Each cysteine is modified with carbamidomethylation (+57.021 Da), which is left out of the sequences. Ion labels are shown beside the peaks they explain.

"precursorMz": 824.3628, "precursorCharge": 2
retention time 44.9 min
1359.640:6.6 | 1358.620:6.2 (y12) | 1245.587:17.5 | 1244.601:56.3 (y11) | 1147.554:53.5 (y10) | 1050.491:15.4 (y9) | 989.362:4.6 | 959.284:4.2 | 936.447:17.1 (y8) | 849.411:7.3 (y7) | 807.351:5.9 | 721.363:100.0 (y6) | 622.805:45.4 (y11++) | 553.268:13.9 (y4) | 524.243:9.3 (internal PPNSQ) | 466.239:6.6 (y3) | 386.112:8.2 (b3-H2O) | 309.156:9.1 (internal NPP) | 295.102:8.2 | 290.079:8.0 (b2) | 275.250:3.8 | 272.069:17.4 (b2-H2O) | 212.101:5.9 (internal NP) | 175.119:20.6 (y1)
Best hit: ECNPPNSQPASYQR, probability 0.99
Modified residues: only the fixed ones | Formula: C67H102N22O25S | Intensity explained: 89% | Taxon: Homo sapiens

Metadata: In terms of species, the sample is from Homo sapiens. The sample: material: primary meningeal cells; extract: tryptic digest, total proteome. Protein cleavage by trypsin. The measurements were made on Q Exactive HF.